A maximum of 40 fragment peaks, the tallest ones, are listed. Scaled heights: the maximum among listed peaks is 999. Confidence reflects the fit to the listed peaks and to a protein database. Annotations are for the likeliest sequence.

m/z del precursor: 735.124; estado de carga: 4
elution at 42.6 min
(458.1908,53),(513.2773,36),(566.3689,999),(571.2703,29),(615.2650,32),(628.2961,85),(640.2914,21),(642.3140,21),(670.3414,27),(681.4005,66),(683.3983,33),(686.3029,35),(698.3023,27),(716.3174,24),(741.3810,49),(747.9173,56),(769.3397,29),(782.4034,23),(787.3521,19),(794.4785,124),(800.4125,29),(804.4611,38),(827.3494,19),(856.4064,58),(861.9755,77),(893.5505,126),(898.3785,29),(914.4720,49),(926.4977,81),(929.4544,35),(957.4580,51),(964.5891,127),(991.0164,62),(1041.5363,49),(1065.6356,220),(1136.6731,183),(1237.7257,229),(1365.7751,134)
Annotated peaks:
y5 566.37
y12 1237.73
y10 1065.64
y11 1136.67
y13 1365.78
y9 964.59
y8 893.55
y7 794.48
b7 628.30
y17^2+ 926.50
y16^2+ 861.98
y6 681.40
y18^2+ 991.02
b9 856.41
y14^2+ 747.92
b10 957.46
b8 741.38
y19^2+ 1041.54
y15^2+ 804.46
b6 513.28
y13^2+ 683.40
Assignment: AVAAEADLDTEEDLEQTATAVLDPPKPK
ID confidence: 99%
Alternative assignments: n/a
Modifications: none; Theoretical neutral mass: 2936.4502 Da; Share of listed intensity explained: 85%; Bonds covered: 18 of 27; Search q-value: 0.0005; Neutral mass: 2936.467 Da

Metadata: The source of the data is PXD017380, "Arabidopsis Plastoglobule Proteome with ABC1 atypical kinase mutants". Sample organism: Arabidopsis thaliana. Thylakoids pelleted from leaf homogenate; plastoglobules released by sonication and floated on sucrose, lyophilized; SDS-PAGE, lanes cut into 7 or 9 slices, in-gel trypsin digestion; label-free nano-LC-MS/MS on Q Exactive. Sample conditions: strain: Col-0; time: 2.5 weeks growth; medium: soil, 16 hour photoperiod. The digesting enzyme was trypsin. The spectra were recorded on Q Exactive.